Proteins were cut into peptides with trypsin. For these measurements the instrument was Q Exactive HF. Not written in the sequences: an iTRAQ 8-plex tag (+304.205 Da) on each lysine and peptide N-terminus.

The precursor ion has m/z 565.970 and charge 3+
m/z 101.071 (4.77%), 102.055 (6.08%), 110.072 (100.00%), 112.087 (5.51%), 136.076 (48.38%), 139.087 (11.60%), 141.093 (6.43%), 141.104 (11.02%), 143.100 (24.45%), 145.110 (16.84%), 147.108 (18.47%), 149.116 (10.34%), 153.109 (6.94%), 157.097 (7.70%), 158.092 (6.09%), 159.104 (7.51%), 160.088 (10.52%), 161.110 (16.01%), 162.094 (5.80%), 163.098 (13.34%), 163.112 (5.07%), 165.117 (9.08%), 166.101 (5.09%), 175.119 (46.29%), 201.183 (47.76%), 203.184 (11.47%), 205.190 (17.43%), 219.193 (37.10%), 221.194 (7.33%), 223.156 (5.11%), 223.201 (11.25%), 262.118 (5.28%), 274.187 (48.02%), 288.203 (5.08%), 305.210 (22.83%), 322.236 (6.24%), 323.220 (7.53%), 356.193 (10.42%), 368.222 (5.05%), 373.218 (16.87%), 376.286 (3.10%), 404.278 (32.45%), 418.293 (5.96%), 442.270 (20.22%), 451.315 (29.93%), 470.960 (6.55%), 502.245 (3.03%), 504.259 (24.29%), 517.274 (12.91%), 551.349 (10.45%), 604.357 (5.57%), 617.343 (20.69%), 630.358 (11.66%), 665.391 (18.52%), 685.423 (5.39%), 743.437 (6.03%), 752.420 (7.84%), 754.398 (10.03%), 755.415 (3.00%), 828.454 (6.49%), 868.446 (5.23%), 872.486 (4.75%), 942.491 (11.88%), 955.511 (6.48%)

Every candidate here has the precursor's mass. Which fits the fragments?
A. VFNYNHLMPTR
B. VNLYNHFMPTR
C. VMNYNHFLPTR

VFNYNHLMPTR, option A. Matched b and y fragment ions: 11 for A, 4 for B and 3 for C.

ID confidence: 99%
Assigned peaks: 175.12 [y1], 373.22 [y3], 504.26 [y4], 617.34 [y5], 754.40 [y6], 868.45 [y7], 404.28 [b1], 551.35 [b2], 665.39 [b3], 828.45 [b4], 942.49 [b5], 158.09 [y1-NH3], 356.19 [y3-NH3], 376.29 [a1], 110.07 [imm H], 112.09 [imm R-NH3], 136.08 [imm Y], 305.21 [tag ion]
Probably co-isolated: HLEAAEILGADVR (3+, m/z 566.65): 274.19 [y2], 517.27 [y5], 630.36 [y6], 743.44 [y7], 872.49 [y8], 955.51 [b6]